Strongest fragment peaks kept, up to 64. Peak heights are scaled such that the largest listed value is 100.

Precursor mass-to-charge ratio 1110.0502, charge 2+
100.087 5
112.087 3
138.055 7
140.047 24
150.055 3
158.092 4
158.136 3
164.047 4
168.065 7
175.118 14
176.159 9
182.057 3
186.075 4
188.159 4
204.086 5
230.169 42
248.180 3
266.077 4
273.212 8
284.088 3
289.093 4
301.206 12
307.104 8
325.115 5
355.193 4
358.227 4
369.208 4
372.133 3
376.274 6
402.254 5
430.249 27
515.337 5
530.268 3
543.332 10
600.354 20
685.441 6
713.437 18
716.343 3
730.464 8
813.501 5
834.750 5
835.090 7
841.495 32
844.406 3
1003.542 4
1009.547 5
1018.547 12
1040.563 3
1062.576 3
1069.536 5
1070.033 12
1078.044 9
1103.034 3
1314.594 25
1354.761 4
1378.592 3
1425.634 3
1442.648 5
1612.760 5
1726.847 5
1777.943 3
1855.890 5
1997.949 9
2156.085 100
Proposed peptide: (tmt)-AELGLQPC(cam)NVQWSNAM(ox)R
Estimated probability: 40%
Also possible: (tmt)-AELGLQPC(cam)NVQW(ox)SNAMR, probability 20%; (tmt)-AELGLQP(ox)C(cam)NVQWSNAMR, probability 20%; another sequence or form, probability 20%
Same sequence; the site is what is uncertain.
Protein: MACPF domain-containing protein (NEMVEDRAFT_v1g196263, A7RF41)
Location: 684-700
Explained peaks (first sequence): 175.118 = y1, 1378.592 = y11, 301.206 = b1, 430.249 = b2, 543.332 = b3, 600.354 = b4, 713.437 = b5, 841.495 = b6, 158.092 = y1-17, 530.268 = y5-64, 716.343 = y6-64, 844.406 = y7-64, 1314.594 = y11-64, 1442.648 = y12-64, 1612.760 = y14-64, 273.212 = a1, 402.254 = a2, 515.337 = a3, 685.441 = a5, 813.501 = a6, 1078.044 = parent-64(2+), 372.133 = int PC(cam)N, 112.087 = immonium R-17, 230.169 = whole tag

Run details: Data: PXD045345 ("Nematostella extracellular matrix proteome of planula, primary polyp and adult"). The specimen is from Nematostella vectensis. The sample: material: decellularized mesoglea (extracellular matrix). Digestion enzyme: trypsin. What were the spectra measured on? Q Exactive.